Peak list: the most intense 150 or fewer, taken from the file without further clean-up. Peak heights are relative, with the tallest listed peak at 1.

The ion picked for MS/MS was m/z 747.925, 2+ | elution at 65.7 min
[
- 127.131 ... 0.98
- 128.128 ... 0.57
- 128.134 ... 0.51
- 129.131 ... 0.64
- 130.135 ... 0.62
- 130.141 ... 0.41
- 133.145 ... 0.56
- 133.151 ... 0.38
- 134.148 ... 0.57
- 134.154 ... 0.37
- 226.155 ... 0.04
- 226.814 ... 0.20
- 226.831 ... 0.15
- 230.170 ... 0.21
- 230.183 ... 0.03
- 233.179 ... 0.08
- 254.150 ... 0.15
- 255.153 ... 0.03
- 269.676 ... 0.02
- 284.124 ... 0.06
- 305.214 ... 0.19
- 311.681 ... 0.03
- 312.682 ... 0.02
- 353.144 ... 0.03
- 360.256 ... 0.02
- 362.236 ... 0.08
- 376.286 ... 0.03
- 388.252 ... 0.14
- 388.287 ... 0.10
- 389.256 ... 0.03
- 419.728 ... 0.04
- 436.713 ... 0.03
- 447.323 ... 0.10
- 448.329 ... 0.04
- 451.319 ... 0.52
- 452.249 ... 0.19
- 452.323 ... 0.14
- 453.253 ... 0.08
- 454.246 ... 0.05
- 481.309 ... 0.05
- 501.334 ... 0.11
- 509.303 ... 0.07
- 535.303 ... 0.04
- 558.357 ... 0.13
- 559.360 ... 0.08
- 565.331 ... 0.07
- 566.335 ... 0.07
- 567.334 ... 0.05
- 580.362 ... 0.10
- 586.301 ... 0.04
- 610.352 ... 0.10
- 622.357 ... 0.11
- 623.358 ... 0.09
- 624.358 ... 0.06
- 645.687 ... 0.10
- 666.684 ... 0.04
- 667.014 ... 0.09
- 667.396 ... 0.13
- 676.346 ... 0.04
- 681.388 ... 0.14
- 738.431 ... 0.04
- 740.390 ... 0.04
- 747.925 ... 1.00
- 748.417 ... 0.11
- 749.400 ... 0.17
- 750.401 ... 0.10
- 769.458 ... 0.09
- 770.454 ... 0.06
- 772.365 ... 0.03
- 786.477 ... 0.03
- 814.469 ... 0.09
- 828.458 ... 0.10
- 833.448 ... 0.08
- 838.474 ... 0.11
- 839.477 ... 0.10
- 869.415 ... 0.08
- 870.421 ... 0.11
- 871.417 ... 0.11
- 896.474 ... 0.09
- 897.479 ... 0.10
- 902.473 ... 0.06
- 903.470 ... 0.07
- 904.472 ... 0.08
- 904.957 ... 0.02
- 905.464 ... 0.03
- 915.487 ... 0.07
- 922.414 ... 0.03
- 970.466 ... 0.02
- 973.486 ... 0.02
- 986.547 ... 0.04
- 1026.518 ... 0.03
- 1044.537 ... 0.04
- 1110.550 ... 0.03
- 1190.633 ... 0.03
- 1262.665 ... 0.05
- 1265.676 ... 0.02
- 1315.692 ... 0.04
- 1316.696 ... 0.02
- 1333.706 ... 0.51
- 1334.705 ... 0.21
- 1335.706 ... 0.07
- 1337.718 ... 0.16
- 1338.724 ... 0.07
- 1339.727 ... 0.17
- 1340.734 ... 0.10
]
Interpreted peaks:
- reporter ion, 127.131
- reporter ion, 128.128
- reporter ion, 128.134
- reporter ion, 129.131
- reporter ion, 130.135
- reporter ion, 130.141
- reporter ion, 133.145
- reporter ion, 133.151
- reporter ion, 134.148
- reporter ion, 134.154
- tag ion, 305.214
- b1, 362.236
- y1, 451.319
- y1 isotope, 452.323
- a2, 481.309
- b2, 509.303
- y2, 580.362
- b3, 610.352
- y3, 667.396
- b4, 681.388
- p++, 747.925
- y4, 814.469
- b5, 828.458
- b6-H2O, 897.479
- b6, 915.487
- y6, 986.547
- b7-H2O, 1026.518
- b7, 1044.537
Proposed peptide: (tmtpro)-GFTAFSEK(tmtpro)
Reliability: very high
Runners-up: n/a
Mods: a TMTpro tag on the N-terminus and a TMTpro tag on K8
Molecular formula: C57[13C]14H109N11[15N]4O19
Theoretical neutral mass: 1493.8375 Da
Backbone bonds with an ion: 7 of 7
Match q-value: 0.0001
From protein: Adenylate cyclase (cyaA, Q6MNW4)
Residues: 405-412
Order taken from the database: none

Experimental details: organism=Bdellovibrio bacteriovorus HD100. Conditions of this sample: strain: HD100 and K-12 MG1655; material: cell pellet; genotype: wild type; medium: Ca/HEPES buffer. The enzyme used for digestion was trypsin. Instrument used: Orbitrap Fusion Lumos.